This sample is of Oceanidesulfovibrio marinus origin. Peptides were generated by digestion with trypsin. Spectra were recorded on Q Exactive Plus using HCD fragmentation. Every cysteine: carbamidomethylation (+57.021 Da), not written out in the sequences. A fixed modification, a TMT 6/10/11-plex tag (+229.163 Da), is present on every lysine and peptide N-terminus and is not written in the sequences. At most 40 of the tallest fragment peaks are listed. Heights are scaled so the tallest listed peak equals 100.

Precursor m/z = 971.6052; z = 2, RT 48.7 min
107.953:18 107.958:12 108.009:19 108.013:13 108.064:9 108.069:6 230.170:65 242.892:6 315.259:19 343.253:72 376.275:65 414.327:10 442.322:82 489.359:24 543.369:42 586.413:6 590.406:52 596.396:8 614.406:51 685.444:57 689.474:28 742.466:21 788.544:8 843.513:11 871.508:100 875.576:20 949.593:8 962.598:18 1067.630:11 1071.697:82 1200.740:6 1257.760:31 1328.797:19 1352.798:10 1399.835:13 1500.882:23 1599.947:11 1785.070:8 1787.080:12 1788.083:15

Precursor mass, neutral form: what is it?
Neutral mass: 1941.196 Da; formula: (m/z − 1.00728) × 2.

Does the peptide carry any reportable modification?
Nope.

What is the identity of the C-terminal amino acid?
Residue: lysine (K).

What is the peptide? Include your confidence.
LVTAAGEPVSVVTLK
Assignment confidence: confident, 99%

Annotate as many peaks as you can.
whole tag at 230.170; a1 at 315.259; b1 at 343.253; y1 at 376.275; a2 at 414.327; b2 at 442.322; y2 at 489.359; b3 at 543.369; a4 at 586.413; y3 at 590.406; b4-H2O at 596.396; b4 at 614.406; b5 at 685.444; y4 at 689.474; b6 at 742.466; y5 at 788.544; a7 at 843.513; b7 at 871.508; y6 at 875.576; parent-H2O^2 at 962.598; b9 at 1067.630; y8 at 1071.697; y9 at 1200.740; y10 at 1257.760; y11 at 1328.797; b12 at 1352.798; y12 at 1399.835; y13 at 1500.882; y14 at 1599.947

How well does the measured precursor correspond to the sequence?
Theoretical m/z = 971.6031, thus error = +2.2 ppm.

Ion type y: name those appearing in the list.
y1, y2, y3, y4, y5, y6, y8, y9, y10, y11, y12, y13 and y14.

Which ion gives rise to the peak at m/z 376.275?
At m/z 376.275 the ion is y1, which denotes the last residue (K), charge 1+.